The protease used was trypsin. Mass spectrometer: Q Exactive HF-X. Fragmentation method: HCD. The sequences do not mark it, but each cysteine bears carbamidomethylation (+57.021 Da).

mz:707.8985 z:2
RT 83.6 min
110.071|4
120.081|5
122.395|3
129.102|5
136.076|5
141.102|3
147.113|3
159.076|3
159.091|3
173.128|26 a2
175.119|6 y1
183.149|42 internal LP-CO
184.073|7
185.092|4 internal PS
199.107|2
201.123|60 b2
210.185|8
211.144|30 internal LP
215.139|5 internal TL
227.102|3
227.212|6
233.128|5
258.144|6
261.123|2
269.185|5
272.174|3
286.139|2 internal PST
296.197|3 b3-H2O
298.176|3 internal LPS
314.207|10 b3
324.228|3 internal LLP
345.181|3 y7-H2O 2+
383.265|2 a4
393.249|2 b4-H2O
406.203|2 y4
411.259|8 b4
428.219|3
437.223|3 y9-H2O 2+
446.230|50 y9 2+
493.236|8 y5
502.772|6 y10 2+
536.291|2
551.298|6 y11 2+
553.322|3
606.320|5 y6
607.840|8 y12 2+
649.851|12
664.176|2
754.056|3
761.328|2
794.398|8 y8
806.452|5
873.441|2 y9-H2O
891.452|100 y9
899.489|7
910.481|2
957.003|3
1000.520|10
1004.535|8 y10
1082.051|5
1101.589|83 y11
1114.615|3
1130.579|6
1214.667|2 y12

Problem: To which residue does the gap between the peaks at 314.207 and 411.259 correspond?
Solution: They sit 97.052 apart, and that matches proline (P) (residue mass 97.053).

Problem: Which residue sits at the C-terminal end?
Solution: Arginine, written R.

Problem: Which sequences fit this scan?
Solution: SLLPLPSTLSSSGR
Certainty: 0.99

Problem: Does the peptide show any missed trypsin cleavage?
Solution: None present.